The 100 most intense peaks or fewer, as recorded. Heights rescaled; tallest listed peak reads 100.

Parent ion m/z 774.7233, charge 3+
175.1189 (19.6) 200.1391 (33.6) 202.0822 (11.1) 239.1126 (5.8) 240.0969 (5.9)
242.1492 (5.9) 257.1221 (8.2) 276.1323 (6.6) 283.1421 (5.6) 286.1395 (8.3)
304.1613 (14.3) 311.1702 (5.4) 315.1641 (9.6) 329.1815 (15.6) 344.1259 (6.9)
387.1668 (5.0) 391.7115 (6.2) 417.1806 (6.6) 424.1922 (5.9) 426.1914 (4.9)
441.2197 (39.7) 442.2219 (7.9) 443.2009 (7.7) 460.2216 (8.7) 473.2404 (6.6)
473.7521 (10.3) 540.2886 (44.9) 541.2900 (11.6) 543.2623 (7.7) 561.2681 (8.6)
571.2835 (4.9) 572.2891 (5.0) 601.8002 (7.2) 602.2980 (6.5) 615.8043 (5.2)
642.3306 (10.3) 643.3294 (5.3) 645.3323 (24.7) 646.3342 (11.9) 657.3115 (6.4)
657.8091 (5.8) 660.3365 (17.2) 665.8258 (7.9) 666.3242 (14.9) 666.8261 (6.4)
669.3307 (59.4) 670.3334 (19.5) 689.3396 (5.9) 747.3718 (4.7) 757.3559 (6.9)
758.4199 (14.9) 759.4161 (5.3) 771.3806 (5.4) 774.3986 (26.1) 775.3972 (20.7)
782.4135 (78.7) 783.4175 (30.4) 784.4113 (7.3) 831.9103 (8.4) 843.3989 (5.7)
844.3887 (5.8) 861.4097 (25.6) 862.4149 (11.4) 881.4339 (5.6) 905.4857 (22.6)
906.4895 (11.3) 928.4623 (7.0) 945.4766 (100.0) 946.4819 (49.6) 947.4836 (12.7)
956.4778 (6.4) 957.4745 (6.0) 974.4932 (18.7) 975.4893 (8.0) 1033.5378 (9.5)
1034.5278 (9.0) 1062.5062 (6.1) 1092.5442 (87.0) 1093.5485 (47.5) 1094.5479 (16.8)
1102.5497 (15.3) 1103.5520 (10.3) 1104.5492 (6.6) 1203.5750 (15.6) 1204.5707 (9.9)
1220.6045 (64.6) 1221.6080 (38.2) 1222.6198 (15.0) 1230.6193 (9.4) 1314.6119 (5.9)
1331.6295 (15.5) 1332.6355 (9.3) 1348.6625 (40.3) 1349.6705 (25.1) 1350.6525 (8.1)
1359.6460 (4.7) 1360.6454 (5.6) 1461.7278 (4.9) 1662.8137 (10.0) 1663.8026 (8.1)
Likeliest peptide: AKEMTVSNIQQFYLEVHER
Confidence in the match: 99%
Modified residues: none
Elemental formula: C102H160N28O32S
Monoisotopic mass: 2321.1474 Da
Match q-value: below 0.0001
Organism: Bacillus atrophaeus
Measured neutral mass: 2321.148 Da
Ions assigned: 175.1189 (y1) | 200.1391 (b2) | 202.0822 (internal SN) | 242.1492 (internal IQ) | 257.1221 (internal QQ) | 276.1323 (internal QF) | 304.1613 (y2) | 311.1702 (b3-H2O) | 315.1641 (internal SNI) | 329.1815 (b3) | 391.7115 (y6 2+) | 424.1922 (y3-NH3) | 441.2197 (y3) | 442.2219 (y3 isotope) | 443.2009 (b4-NH3) | 460.2216 (b4) | 473.2404 (y7 2+) | 540.2886 (y4) | 541.2900 (y4 isotope) | 543.2623 (b5-H2O) | 561.2681 (b5) | 601.8002 (y9-H2O 2+) | 602.2980 (y9-H2O 2+ isotope) | 615.8043 (b11 2+) | 642.3306 (b6-H2O) | 643.3294 (b6-H2O isotope) | 660.3365 (b6) | 665.8258 (y10-H2O 2+) | 666.3242 (y10-NH3 2+) | 666.8261 (y10-NH3 2+ isotope) | 669.3307 (y5) | 670.3334 (y5 isotope) | 689.3396 (b12 2+) | 747.3718 (b7) | 782.4135 (y6) | 783.4175 (y6 isotope) | 831.9103 (y13 2+) | 843.3989 (b8-H2O) | 844.3887 (b8-NH3) | 861.4097 (b8) | 862.4149 (b8 isotope) | 928.4623 (y7-NH3) | 945.4766 (y7) | 946.4819 (y7 isotope) | 947.4836 (y7 2nd isotope) | 956.4778 (b9-H2O) | 957.4745 (b9-H2O isotope) | 974.4932 (b9) | 975.4893 (b9 isotope) | 1092.5442 (y8) | 1093.5485 (y8 isotope) | 1094.5479 (y8 2nd isotope) | 1102.5497 (b10) | 1103.5520 (b10 isotope) | 1104.5492 (b10 2nd isotope) | 1203.5750 (y9-NH3) | 1204.5707 (y9-NH3 isotope) | 1220.6045 (y9) | 1221.6080 (y9 isotope) | 1222.6198 (y9 2nd isotope) | 1230.6193 (b11) | 1331.6295 (y10-NH3) | 1332.6355 (y10-NH3 isotope) | 1348.6625 (y10) | 1349.6705 (y10 isotope) | 1360.6454 (b12-NH3) | 1461.7278 (y11) | 1662.8137 (y13)

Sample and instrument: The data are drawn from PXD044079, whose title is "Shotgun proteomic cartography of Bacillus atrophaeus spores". Organism: Bacillus atrophaeus ATCC 9372. Sample conditions: strain: ATCC 9372; material: spores; extract: SDS-PAGE single band, trypsin digest. The digest was prepared with trypsin. Instrument for these spectra: Q Exactive HF.